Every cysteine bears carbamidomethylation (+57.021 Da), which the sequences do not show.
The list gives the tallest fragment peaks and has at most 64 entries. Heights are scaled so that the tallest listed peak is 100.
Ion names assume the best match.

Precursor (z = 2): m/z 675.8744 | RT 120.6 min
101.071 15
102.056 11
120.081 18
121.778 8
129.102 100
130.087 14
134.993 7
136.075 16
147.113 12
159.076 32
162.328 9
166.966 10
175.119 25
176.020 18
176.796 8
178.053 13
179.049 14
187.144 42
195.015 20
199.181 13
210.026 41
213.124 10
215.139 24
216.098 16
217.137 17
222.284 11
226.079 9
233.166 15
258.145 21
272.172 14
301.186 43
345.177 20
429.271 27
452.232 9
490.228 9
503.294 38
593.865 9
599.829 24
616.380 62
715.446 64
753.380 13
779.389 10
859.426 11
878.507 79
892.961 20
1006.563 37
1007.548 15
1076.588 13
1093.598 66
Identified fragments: 175.119 y1, 503.294 y4, 616.380 y5, 715.446 y6, 878.507 y7, 1006.563 y8, 1093.598 y9, 159.076 b2, 258.145 b3, 345.177 b4, 216.098 internal SQ, 101.071 imm Q, 136.075 imm Y
Putative peptide: TGVSQYVLSQLR, confident
Modifications: none; Monoisotopic mass: 1349.7303 Da; Cleavages seen: 8 of 11; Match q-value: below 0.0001; Observed mass: 1349.734 Da; Residues whose order the peaks leave open: T1-G2, S9-L11

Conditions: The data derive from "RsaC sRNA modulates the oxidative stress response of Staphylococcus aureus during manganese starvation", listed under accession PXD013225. Derived from Staphylococcus aureus. The study examines how the atypical small RNA RsaC of Staphylococcus aureus controls the oxidative stress response, manganese import and nutritional immunity. Label-free proteomics compared cytoplasmic proteins of tested strains grown for 6 h in BHI or in manganese-depleted (chelex-treated) BHI with or without added MnCl2. Experimental condition: material: cytoplasmic proteins; method: label-free nanoLC-MS/MS. Peptides were produced with trypsin as the protease.